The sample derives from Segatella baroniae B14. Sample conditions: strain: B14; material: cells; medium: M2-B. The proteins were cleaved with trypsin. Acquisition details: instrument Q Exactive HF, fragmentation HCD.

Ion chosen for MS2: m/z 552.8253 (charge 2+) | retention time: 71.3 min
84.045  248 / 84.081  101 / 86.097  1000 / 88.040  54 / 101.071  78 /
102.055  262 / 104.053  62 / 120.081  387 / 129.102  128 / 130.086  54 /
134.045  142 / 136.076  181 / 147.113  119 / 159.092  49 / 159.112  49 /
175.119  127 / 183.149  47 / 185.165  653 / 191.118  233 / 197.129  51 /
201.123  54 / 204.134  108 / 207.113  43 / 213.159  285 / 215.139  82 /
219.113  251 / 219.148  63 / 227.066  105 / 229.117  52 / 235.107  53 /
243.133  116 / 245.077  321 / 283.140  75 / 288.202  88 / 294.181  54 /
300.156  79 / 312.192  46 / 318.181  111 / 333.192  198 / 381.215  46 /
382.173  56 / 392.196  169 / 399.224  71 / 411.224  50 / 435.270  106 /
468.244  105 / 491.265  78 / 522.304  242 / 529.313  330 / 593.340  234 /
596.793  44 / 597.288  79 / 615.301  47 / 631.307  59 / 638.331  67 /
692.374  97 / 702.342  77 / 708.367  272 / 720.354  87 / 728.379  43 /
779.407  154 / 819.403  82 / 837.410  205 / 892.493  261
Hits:
- LVLSYPVWK (0.99)
Mass error: -1.7 ppm | Explained intensity: 39% | Cleavages seen: 6 of 8 | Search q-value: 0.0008 | From protein: Outer membrane protein beta-barrel domain-containing protein (PBR_0904, D8DVA4) | Protein positions: 407-415
Peak assignments:
147.113	y_1
333.192	y_2
529.313	y_4
692.374	y_5
779.407	y_6
892.493	y_7
213.159	b_2
129.102	y_1-H2O
130.086	y_1-NH3
185.165	a_2
84.081	immonium K-NH3
86.097	immonium L/I
136.076	immonium Y
159.092	immonium W
Another precursor seems to contribute: SPITSYAVEDASFLR/3 at m/z 552.61, with y_1 175.119, y_2 288.202, b_4 399.224, y_3 435.270, y_4 522.304, y_5 593.340, y_6 708.367, b_7 720.354, y_7 837.410